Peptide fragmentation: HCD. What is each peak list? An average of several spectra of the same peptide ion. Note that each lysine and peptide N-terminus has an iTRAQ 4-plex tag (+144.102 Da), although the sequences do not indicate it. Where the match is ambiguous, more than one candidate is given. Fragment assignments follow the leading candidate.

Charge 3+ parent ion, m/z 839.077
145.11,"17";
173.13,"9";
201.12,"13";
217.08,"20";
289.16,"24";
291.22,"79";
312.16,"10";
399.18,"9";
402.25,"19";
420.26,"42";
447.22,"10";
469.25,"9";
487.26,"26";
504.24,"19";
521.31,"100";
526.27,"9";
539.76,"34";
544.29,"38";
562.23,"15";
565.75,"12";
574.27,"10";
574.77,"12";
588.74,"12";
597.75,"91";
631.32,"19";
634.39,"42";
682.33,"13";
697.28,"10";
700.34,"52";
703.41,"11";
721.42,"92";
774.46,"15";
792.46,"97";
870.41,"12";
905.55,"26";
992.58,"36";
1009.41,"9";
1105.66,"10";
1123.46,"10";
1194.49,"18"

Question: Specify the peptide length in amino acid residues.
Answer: The peptide is 22 residues long.

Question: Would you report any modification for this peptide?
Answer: Yes, modified as follows: phosphorylation on S7.

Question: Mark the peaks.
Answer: {"y1": 291.22, "y2": 420.26, "y3": 521.31, "y4": 634.39, "y5": 721.42, "y6": 792.46, "y7": 905.55, "y8": 992.58, "y9": 1105.66, "b2": 289.16, "b4": 487.26, "b5": 544.29, "b6": 631.32, "b9": 1009.41, "b10": 1123.46, "b11": 1194.49, "y2-H2O": 402.25, "y5-H2O": 703.41, "y6-H2O": 774.46, "b4-H2O": 469.25, "b5-H2O": 526.27, "b7-H3PO4": 700.34, "int LS-CO": 173.13, "int LS": 201.12, "int SE": 217.08, "cleaved tag": 145.11}

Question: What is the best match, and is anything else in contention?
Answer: GSPTGSS(ph)PNNASELSLASLTEK (high)

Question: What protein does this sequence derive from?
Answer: Cytospin-B (Specc1, Q5SXY1), residues 354 to 375.

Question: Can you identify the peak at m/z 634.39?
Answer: The signal at m/z 634.39 corresponds to y4, namely the last 4 residues (LTEK), charge 1+.